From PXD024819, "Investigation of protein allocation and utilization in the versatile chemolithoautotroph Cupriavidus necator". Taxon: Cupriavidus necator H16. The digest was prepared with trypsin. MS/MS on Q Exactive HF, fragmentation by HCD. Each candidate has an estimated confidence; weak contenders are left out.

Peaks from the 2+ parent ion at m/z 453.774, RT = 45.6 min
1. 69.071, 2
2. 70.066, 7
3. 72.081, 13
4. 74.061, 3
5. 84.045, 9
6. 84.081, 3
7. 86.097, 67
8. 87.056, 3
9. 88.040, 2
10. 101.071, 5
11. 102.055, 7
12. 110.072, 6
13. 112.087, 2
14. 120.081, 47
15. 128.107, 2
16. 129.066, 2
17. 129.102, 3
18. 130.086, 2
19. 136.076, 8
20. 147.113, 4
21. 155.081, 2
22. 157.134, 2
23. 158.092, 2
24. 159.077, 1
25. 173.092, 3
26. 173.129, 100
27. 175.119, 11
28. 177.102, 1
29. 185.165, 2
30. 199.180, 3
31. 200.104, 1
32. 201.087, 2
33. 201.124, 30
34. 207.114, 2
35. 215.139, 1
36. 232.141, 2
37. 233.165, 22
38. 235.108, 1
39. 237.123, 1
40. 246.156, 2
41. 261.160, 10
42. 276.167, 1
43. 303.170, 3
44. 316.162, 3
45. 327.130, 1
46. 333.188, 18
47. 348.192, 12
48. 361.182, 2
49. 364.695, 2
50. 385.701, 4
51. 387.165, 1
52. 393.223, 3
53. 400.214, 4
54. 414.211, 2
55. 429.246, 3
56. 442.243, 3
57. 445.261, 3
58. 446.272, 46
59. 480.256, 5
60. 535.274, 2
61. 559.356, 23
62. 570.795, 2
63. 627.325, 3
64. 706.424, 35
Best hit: SIFIIGTR
Match confidence: 0.99
Calculated monoisotopic mass: 905.5335 Da
Share of listed intensity explained: 76%
Backbone bonds with an ion: 6 of 7
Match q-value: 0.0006
Specificity: one end was not made by the enzyme
Peak labels:
1. 69.071, 2 (?)
2. 70.066, 7 (?)
3. 72.081, 13 (?)
4. 74.061, 3 (imm. T)
5. 84.045, 9 (?)
6. 84.081, 3 (?)
7. 86.097, 67 (imm. L/I)
8. 87.056, 3 (?)
9. 88.040, 2 (?)
10. 101.071, 5 (?)
11. 102.055, 7 (?)
12. 110.072, 6 (?)
13. 112.087, 2 (imm. R-NH3)
14. 120.081, 47 (imm. F)
15. 128.107, 2 (?)
16. 129.066, 2 (?)
17. 129.102, 3 (?)
18. 130.086, 2 (?)
19. 136.076, 8 (?)
20. 147.113, 4 (?)
21. 155.081, 2 (?)
22. 157.134, 2 (?)
23. 158.092, 2 (y1-NH3)
24. 159.077, 1 (int(GT))
25. 173.092, 3 (?)
26. 173.129, 100 (a2)
27. 175.119, 11 (y1)
28. 177.102, 1 (?)
29. 185.165, 2 (?)
30. 199.180, 3 (?)
31. 200.104, 1 (?)
32. 201.087, 2 (?)
33. 201.124, 30 (b2)
34. 207.114, 2 (?)
35. 215.139, 1 (?)
36. 232.141, 2 (?)
37. 233.165, 22 (int(IF-CO))
38. 235.108, 1 (?)
39. 237.123, 1 (?)
40. 246.156, 2 (?)
41. 261.160, 10 (int(IF))
42. 276.167, 1 (y2)
43. 303.170, 3 (?)
44. 316.162, 3 (y3-NH3)
45. 327.130, 1 (?)
46. 333.188, 18 (y3)
47. 348.192, 12 (b3)
48. 361.182, 2 (?)
49. 364.695, 2 (?)
50. 385.701, 4 (?)
51. 387.165, 1 (?)
52. 393.223, 3 (?)
53. 400.214, 4 (?)
54. 414.211, 2 (?)
55. 429.246, 3 (y4-NH3)
56. 442.243, 3 (?)
57. 445.261, 3 (parent-NH3++)
58. 446.272, 46 (y4)
59. 480.256, 5 (?)
60. 535.274, 2 (?)
61. 559.356, 23 (y5)
62. 570.795, 2 (?)
63. 627.325, 3 (?)
64. 706.424, 35 (y6)